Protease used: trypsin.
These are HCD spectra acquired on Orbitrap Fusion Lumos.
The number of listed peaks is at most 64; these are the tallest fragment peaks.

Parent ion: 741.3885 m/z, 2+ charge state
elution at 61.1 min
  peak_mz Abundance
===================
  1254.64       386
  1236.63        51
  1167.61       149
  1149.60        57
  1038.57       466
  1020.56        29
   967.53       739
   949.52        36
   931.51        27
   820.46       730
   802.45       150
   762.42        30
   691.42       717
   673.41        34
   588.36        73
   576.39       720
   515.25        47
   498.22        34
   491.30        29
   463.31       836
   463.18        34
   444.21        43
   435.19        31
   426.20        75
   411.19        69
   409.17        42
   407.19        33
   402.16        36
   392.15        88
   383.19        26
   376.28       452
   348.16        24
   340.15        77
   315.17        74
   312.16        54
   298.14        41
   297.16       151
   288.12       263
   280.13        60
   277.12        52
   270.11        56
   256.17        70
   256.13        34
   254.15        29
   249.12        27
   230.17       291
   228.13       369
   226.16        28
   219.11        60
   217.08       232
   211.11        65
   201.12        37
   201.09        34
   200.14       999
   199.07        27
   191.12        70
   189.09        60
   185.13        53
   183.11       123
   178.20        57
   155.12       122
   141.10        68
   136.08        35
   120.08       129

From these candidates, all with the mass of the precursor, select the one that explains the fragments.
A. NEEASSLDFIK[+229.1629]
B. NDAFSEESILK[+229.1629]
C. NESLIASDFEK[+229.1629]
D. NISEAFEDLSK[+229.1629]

Chosen: D (NISEAFEDLSK[+229.1629]). Count of matched b and y ions: 1 for A, 1 for B, 3 for C and 13 for D.

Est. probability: 0.99
Identified fragments:
120.08	imm. F
183.11	internal IS-H2O
189.09	internal SE-CO
191.12	internal AF-CO
199.07	internal SE-H2O
200.14	a2
201.09	internal EA
201.12	internal IS
211.11	b2-NH3
217.08	internal SE
219.11	internal AF
228.13	b2
230.17	cleaved tag
249.12	internal FE-CO
270.11	internal SEA-H2O
277.12	internal FE
288.12	internal SEA
297.16	b3-H2O
298.14	b3-NH3
315.17	b3
348.16	internal EAF
376.28	y1
392.15	internal FED
426.20	b4-H2O
435.19	internal SEAF
444.21	b4
463.18	internal AFED
463.31	y2
498.22	b5-NH3
515.25	b5
576.39	y3
673.41	y4-H2O
691.42	y4
802.45	y5-H2O
820.46	y5
949.52	y6-H2O
967.53	y6
1020.56	y7-H2O
1038.57	y7
1149.60	y8-H2O
1167.61	y8
1236.63	y9-H2O
1254.64	y9